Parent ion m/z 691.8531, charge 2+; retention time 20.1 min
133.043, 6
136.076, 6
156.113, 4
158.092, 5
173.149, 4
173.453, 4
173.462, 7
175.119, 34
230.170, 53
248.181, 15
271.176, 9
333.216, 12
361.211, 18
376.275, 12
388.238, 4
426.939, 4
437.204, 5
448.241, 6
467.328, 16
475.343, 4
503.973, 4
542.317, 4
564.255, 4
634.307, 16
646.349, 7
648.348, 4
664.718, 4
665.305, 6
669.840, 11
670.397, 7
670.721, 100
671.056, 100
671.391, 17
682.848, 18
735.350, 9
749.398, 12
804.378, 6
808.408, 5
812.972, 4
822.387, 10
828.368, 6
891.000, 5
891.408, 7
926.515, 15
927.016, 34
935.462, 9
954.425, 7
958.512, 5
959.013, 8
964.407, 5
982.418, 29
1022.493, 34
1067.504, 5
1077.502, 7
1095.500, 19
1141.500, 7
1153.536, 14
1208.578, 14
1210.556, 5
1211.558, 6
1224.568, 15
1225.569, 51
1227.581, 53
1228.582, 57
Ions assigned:
133.043,Imm-C(cam)
158.092,y_1-NH3
175.119,y_1
230.170,cleaved tag
271.176,y_2-NH3
333.216,a_1
361.211,b_1
448.241,b_2
634.307,b_4
648.348,y_5
682.848,p-H2O^2
735.350,b_5
749.398,y_6
804.378,b_6-H2O
822.387,b_6
935.462,y_8
954.425,a_7
964.407,b_7-H2O
982.418,b_7
1022.493,y_9
1067.504,a_8
1095.500,b_8
1208.578,b_9
First choice: [+229.1629]-MSGETSC[+57.0215]ILR, probability 99%
Modified residues: a TMT 6/10/11-plex tag on the N-terminus and carbamidomethylation on C7
Formula: C53[13C]4H100N15[15N]O19S2
Theoretical neutral mass: 1381.6897 Da
Mass error: +1.4 ppm
Explained intensity: 34%
Organism: Homo sapiens
Order not shown by the fragments: G3-E4

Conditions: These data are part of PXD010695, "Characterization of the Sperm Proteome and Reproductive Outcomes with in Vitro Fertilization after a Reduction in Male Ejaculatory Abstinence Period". Species sampled: Homo sapiens. Digestion of the proteins employed trypsin. Spectra from Orbitrap Fusion, fragmentation method HCD.